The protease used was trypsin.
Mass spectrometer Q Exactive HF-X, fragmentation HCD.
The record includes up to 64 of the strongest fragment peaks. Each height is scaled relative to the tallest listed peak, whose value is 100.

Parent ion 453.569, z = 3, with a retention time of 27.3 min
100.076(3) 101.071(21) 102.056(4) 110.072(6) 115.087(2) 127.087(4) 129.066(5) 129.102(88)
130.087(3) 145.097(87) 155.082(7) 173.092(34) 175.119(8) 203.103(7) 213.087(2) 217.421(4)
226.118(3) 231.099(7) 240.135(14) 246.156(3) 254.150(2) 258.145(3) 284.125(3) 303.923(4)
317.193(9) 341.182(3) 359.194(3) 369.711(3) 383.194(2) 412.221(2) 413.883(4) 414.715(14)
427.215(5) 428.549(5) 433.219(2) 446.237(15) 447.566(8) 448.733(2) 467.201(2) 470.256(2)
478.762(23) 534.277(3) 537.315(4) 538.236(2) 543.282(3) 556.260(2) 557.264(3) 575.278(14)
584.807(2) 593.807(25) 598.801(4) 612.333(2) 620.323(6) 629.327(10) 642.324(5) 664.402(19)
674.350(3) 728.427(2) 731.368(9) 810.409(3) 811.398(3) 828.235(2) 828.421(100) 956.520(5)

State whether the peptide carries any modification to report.
No modification to report.

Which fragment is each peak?
175.119 (y1 +R); 246.156 (y2 +A); 317.193 (y3 +A); 446.237 (y4 +E); 575.278 (y5 +E); 674.350 (y6 +V); 731.368 (y7 +G); 828.421 (y8 +P); 414.715 (y8^2); 956.520 (y9 +K); 478.762 (y9^2); 543.282 (y10^2 +E); 593.807 (y11^2 +T); 629.327 (y12^2 +A); 173.092 (b2 +TA); 810.409 (y8-18); 811.398 (y8-17); 534.277 (y10-18^2); 584.807 (y11-18^2); 620.323 (y12-18^2); 155.082 (b2-18); 145.097 (a2); 447.566 (p-18^3); 203.103 (int TE-28); 213.087 (int TE-18); 231.099 (int TE); 240.135 (int EK-18); 254.150 (int PGV); 258.145 (int EK); 341.182 (int TEK-18); 359.194 (int TEK); 383.194 (int PGVE); 412.221 (int EKPG); 102.056 (imm. E)

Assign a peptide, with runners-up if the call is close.
TATEKPGVEEAAR - very strong, 99%

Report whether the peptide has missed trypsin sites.
It has none.

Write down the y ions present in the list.
y1, y2, y3, y4, y5, y6, y7, y8, y9, y10, y11 and y12.

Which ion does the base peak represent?
m/z 828.421, ion y8, the last 8 residues (PGVEEAAR), charge 1+.

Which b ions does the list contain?
b2.